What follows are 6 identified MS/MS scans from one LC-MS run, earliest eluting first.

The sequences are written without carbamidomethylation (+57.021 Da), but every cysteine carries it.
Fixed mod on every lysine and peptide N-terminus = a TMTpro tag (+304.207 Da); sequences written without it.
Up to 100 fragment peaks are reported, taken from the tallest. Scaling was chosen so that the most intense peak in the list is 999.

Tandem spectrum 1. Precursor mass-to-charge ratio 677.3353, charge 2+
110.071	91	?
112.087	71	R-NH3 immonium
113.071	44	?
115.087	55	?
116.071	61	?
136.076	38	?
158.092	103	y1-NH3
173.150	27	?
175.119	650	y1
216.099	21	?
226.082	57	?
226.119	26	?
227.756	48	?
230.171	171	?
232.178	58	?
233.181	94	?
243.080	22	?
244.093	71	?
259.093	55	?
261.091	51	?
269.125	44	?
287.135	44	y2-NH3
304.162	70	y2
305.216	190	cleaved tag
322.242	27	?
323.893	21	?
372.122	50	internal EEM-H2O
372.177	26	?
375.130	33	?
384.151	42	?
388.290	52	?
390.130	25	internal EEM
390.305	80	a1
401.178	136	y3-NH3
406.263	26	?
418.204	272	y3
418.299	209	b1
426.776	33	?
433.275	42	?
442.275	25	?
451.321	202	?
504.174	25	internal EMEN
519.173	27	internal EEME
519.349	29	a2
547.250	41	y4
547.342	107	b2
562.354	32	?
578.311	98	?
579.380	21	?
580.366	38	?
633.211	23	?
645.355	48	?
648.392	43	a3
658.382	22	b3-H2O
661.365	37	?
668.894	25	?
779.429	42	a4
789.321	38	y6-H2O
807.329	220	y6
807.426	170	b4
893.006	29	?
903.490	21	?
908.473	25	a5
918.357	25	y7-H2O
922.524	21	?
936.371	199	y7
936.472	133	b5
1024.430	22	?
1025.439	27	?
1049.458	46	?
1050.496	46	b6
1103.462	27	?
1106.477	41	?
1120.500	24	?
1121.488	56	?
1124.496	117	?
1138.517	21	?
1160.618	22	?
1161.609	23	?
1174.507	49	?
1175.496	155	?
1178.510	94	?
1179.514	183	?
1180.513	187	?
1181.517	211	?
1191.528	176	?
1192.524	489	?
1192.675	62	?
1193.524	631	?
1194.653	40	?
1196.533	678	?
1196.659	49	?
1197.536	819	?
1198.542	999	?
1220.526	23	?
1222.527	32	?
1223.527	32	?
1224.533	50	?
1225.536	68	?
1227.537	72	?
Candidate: IEEMENER - confident

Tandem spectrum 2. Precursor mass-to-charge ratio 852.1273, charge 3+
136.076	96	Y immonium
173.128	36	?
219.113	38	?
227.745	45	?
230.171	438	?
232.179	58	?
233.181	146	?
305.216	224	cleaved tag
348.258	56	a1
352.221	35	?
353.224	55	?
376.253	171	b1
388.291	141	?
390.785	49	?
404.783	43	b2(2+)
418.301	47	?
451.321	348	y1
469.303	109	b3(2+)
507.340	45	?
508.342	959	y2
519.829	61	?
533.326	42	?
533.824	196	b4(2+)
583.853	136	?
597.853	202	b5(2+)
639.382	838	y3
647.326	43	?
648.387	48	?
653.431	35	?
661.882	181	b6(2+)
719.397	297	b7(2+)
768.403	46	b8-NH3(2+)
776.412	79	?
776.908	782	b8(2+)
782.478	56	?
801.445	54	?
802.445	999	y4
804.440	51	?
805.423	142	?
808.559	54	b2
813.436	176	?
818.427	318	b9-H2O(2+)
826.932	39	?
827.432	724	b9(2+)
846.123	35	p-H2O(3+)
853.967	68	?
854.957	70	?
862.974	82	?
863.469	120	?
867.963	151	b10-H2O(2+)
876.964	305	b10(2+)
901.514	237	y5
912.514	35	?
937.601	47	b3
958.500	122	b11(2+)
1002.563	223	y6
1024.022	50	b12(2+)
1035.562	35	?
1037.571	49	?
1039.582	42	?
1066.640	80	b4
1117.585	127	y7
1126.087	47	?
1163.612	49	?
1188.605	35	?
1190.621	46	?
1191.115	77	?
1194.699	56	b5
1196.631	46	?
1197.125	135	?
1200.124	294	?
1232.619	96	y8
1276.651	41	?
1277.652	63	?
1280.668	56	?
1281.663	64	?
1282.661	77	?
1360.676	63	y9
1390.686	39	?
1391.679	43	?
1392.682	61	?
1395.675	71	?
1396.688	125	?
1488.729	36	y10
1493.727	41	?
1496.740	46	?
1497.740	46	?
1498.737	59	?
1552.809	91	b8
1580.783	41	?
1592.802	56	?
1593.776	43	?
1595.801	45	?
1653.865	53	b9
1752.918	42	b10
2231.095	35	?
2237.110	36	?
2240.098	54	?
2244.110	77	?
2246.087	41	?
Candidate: AKEEQQDDTVYMGK - confident

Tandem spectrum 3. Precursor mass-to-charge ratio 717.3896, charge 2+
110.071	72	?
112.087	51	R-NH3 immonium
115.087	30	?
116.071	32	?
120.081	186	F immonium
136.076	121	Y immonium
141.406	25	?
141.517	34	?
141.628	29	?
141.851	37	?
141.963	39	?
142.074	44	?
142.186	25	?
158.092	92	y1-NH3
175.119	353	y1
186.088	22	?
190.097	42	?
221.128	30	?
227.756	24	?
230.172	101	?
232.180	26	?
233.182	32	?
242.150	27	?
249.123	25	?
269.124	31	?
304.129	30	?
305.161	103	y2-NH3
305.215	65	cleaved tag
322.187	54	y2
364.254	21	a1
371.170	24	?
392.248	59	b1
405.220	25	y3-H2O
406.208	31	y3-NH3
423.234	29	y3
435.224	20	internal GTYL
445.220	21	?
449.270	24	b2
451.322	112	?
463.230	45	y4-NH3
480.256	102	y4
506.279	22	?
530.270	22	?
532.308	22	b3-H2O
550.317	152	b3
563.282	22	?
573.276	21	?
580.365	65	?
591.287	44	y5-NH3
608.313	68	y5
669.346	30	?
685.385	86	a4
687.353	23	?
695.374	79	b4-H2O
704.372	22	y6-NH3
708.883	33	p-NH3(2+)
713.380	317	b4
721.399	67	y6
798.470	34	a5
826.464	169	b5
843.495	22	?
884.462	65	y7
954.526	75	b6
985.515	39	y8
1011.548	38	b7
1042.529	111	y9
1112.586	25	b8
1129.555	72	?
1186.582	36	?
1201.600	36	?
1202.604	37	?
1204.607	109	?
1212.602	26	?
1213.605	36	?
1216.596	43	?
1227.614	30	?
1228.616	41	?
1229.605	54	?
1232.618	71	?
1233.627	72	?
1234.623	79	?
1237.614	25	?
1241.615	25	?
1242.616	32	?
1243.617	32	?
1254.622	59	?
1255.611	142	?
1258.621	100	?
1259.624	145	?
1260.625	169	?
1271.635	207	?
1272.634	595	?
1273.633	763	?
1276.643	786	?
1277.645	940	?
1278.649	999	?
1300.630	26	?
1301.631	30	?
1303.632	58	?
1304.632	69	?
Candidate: SGTYLQGTFR - confident

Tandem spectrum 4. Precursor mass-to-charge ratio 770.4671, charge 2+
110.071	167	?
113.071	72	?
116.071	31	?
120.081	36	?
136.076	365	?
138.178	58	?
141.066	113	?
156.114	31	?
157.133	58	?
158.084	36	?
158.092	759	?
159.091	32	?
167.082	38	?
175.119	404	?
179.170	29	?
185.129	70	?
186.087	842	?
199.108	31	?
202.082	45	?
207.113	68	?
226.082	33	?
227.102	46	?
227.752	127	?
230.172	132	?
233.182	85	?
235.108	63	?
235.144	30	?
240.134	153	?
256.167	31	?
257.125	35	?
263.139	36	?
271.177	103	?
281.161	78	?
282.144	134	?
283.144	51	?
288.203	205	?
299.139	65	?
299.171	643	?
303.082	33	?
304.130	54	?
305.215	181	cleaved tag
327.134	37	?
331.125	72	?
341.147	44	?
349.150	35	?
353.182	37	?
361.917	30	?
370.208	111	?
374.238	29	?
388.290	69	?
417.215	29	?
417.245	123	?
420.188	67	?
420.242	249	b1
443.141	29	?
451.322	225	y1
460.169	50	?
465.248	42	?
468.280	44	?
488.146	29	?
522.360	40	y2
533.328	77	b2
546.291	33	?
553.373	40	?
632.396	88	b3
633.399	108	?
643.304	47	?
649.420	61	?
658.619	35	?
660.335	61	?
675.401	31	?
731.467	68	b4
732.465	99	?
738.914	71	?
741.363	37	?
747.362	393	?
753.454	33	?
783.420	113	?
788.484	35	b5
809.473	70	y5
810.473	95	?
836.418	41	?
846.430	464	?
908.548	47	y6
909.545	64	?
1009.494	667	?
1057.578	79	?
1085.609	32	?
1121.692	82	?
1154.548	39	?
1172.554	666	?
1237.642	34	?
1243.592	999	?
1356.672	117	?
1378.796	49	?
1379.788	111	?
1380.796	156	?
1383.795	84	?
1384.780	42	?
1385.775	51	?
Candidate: DLVVGTEAK - fairly confident

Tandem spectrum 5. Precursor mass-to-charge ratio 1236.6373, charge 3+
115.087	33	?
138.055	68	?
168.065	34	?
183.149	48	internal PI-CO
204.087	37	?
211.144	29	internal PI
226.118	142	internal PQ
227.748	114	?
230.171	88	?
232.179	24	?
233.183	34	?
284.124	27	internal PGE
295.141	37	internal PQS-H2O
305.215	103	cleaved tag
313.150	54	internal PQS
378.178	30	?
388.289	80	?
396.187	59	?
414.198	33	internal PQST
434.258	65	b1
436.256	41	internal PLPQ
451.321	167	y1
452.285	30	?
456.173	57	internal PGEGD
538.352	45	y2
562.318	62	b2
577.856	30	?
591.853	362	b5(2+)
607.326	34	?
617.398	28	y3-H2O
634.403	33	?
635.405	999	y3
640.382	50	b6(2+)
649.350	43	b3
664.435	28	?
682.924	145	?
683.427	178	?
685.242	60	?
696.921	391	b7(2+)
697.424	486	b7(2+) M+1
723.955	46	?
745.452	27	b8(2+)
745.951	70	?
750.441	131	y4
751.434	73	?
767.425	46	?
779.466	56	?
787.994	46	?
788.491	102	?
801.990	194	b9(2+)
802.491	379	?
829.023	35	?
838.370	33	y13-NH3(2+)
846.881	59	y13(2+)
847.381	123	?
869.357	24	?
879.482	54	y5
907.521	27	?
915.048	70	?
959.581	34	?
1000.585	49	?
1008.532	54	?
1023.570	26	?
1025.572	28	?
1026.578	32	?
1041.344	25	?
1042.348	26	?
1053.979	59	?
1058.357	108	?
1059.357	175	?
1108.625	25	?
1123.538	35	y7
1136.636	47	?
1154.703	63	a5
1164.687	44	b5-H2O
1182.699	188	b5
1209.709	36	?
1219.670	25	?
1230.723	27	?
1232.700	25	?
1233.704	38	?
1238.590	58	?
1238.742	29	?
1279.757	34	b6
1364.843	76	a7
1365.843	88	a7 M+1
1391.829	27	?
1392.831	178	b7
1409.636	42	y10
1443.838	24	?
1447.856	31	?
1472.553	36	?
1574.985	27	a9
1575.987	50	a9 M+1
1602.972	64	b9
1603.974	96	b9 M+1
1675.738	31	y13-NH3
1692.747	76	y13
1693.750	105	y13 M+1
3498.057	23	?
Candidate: EQSTKPIPLPQSTPGEGDNDEEDPSK - confident

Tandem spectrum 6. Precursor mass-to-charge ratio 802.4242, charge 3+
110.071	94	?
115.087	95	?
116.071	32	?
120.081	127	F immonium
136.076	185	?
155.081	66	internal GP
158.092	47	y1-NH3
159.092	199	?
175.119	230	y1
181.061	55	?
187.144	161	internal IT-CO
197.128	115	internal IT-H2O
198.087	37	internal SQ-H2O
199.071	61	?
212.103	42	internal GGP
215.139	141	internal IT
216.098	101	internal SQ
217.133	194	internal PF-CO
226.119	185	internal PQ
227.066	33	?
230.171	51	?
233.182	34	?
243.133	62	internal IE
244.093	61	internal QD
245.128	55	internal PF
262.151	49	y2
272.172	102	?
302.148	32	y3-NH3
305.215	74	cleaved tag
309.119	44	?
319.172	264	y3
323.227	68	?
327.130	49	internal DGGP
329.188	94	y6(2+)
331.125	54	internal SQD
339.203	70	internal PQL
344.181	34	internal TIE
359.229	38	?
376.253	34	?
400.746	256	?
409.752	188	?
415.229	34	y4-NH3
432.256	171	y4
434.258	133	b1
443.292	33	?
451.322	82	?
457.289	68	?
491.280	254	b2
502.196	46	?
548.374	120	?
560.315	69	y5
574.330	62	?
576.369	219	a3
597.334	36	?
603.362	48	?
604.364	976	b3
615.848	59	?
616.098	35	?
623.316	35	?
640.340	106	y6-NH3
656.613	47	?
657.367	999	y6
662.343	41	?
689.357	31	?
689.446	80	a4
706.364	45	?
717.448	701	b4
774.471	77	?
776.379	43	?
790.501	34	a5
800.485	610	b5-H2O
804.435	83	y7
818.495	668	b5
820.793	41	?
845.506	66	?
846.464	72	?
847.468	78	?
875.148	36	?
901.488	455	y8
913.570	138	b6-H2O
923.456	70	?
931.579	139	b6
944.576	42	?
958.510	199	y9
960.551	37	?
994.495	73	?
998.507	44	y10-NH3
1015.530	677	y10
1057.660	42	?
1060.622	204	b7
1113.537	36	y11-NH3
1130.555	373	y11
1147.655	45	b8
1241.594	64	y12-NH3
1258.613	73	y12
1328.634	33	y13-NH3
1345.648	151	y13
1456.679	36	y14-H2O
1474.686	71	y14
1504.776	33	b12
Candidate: EGIITIESQDGGPFPQLGSR - confident

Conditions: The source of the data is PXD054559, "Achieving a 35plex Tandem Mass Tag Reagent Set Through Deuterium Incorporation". The sample was obtained from Homo sapiens. The sample: material: cells. Protease used: trypsin. Frag. method: HCD.